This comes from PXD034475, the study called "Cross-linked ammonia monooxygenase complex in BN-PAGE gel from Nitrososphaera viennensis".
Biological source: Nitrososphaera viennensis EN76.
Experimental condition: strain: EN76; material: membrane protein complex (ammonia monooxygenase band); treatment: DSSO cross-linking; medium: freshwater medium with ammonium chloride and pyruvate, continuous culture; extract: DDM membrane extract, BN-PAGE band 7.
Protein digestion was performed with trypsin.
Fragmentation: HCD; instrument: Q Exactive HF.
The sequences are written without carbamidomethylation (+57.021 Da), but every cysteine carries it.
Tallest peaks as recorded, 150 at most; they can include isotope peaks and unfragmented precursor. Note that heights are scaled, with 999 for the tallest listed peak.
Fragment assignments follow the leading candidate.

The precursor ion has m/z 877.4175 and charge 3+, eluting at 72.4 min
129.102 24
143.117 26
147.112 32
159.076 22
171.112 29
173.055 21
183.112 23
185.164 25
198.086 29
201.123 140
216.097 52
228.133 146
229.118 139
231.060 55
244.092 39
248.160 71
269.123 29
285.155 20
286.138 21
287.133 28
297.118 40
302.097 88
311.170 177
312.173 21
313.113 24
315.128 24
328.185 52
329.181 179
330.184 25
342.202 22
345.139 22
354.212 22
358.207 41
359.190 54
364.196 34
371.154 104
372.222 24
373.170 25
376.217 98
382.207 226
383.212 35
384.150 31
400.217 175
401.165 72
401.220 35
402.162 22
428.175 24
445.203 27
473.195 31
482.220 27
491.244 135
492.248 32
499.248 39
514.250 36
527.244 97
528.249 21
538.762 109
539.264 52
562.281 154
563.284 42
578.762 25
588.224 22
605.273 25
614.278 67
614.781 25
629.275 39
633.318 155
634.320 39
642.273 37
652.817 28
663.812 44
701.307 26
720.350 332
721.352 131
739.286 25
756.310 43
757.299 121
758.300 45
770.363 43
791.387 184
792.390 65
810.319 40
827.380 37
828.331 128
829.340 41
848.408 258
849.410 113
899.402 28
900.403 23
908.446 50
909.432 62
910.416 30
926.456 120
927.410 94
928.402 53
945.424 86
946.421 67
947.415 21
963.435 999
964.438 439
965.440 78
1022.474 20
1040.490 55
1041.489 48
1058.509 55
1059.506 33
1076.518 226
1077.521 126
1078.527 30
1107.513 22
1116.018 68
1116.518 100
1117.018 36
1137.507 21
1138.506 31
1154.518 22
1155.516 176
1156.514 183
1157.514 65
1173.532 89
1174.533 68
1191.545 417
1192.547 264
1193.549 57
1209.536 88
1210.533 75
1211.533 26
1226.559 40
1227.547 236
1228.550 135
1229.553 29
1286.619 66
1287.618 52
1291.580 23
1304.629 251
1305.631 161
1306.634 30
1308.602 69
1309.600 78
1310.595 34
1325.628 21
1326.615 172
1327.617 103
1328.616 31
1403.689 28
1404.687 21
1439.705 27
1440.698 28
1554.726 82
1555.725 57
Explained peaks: 147.112: y1+ +K | 248.160: y2+ +T | 376.217: y3+ +Q | 491.244: y4+ +D | 562.281: y5+ +A | 633.318: y6+ +A | 720.350: y7+ +S | 791.387: y8+ +A | 848.408: y9+ +G | 963.435: y10+ +N[Deamidated] | 482.220: y10++ | 1076.518: y11+ +L | 538.762: y11++ | 1191.545: y12+ +D | 1304.629: y13+ +I | 652.817: y13++ | 1403.689: y14+ +V | 1116.018: y23++ | 228.133: b2+ +IN | 329.181: b3+ +T | 400.217: b4+ +A | 770.363: b8+ | 827.380: b9+ +G | 926.456: b10+ +V | 1156.514: b12+ +N[Deamidated]D | 1227.547: b13+ +A | 1326.615: b14+ +V | 1439.705: b15+ +I | 1554.726: b16+ +D | 129.102: y1-H2O+ | 358.207: y3-H2O+ | 359.190: y3-NH3+ | 945.424: y10-H2O+ | 1058.509: y11-H2O+ | 1173.532: y12-H2O+ | 1286.619: y13-H2O+ | 311.170: b3-H2O+ | 382.207: b4-H2O+ | 908.446: b10-H2O+ | 909.432: b10-NH3+ | 1138.506: b12-H2O+ | 1209.536: b13-H2O+ | 1308.602: b14-H2O+ | 372.222: a4+ | 143.117: int(AV-CO) | 159.076: int(TG) | 171.112: int(AV) | 173.055: int(GD) | 198.086: int(NT-H2O) | 201.123: int(ID-CO) | 216.097: int(NT) | 229.118: int(ID) | 231.060: int(N[Deamidated]D) | 244.092: int(DQ) | 269.123: int(NTA-H2O) | 286.138: int(DAV) | 287.133: int(NTA) | 302.097: int(N[Deamidated]DA) | 315.128: int(ADQ) | 328.185: int(VID) | 342.202: int(IDL) | 345.139: int(DQT) | 371.154: int(PTGD) | 401.165: int(VN[Deamidated]DA) | 428.175: int(PTGDG) | 527.244: int(PTGDGV) | 312.173: b3-H2O+ isotope | 330.184: b3+ isotope | 383.212: b4-H2O+ isotope | 401.220: b4+ isotope | 492.248: y4+ isotope | 528.249: int(PTGDGV) isotope | 539.264: y11++ isotope | 563.284: y5+ isotope | 634.320: y6+ isotope | 721.352: y7+ isotope | 792.390: y8+ isotope | 849.410: y9+ isotope | 946.421: y10-H2O+ isotope | 964.438: y10+ isotope | 965.440: y10+ 2nd isotope | 1059.506: y11-H2O+ isotope | 1077.521: y11+ isotope | 1078.527: y11+ 2nd isotope | 1116.518: y23++ isotope | 1117.018: y23++ 2nd isotope | 1157.514: b12+ isotope | 1174.533: y12-H2O+ isotope | 1192.547: y12+ isotope | 1193.549: y12+ 2nd isotope | 1210.533: b13-H2O+ isotope | 1211.533: b13-H2O+ 2nd isotope | 1228.550: b13+ isotope | 1229.553: b13+ 2nd isotope | 1287.618: y13-H2O+ isotope | 1305.631: y13+ isotope | 1306.634: y13+ 2nd isotope | 1309.600: b14-H2O+ isotope | 1310.595: b14-H2O+ 2nd isotope | 1327.617: b14+ isotope | 1328.616: b14+ 2nd isotope | 1404.687: y14+ isotope | 1440.698: b15+ isotope | 1555.725: b16+ isotope
Match: INTAPTGDGVN[Deamidated]DAVIDLN[Deamidated]GASAADQTK
Probability correct: 75%
Observed mass: 2629.231 Da